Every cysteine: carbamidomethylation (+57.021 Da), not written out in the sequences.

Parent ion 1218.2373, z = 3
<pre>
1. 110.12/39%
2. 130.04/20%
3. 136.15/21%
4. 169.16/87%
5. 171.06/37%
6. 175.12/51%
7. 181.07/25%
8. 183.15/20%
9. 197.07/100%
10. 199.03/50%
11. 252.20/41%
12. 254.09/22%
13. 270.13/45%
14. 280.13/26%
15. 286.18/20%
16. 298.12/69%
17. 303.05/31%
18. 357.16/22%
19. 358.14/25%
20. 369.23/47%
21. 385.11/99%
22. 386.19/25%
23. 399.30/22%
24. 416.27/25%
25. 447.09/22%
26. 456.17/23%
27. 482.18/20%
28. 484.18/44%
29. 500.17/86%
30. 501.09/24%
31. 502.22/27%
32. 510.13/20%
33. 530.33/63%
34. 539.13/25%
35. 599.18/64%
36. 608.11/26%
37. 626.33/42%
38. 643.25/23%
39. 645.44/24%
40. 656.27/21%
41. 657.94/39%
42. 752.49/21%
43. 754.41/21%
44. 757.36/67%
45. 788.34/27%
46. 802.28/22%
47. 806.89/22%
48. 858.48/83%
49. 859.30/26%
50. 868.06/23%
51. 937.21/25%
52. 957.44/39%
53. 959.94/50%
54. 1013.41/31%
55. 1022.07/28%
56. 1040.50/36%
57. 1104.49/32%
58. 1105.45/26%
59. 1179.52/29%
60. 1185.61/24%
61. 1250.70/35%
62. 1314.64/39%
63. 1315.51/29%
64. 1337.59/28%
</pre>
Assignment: VPTADDGSYCVLNW[Dioxidation]GNHFWSPIM[Oxidation]VTNINIQR 0.75
Precursor neutral mass: 3651.690 Da
Assignments:
mz,ion
110.12,imm H
136.15,imm Y
169.16,a2+
175.12,y1+
197.07,b2+
270.13,a3+
280.13,b3-H2O+
286.18,y2-NH3+
298.12,b3+
303.05,y2+
369.23,b4+
416.27,y3+
456.17,a5+
484.18,b5+
530.33,y4+
599.18,b6+
626.33,y5-NH3+
643.25,y5+
656.27,b7+
657.94,y11++
754.41,y18+++
757.36,y6+
858.48,y7+
859.30,y7+ isotope
868.06,y14++
957.44,y8+
959.94,b17++
1022.07,y17++
1104.49,y9+
1105.45,y9+ isotope
1314.64,y11+
1315.51,y11+ isotope

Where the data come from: This one is from Salmonella phage SPN3US. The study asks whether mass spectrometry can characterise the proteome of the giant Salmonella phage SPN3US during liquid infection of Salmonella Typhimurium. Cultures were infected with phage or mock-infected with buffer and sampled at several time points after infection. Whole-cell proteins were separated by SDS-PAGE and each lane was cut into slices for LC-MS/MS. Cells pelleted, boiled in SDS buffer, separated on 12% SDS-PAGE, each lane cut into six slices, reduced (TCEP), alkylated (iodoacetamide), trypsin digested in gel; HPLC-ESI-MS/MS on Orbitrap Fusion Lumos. Sample conditions: material: cells; medium: M9CA medium with glucose. enzyme=trypsin. The spectra were recorded on Orbitrap Fusion Lumos. Expect fragment mass errors of up to 0.5 m/z.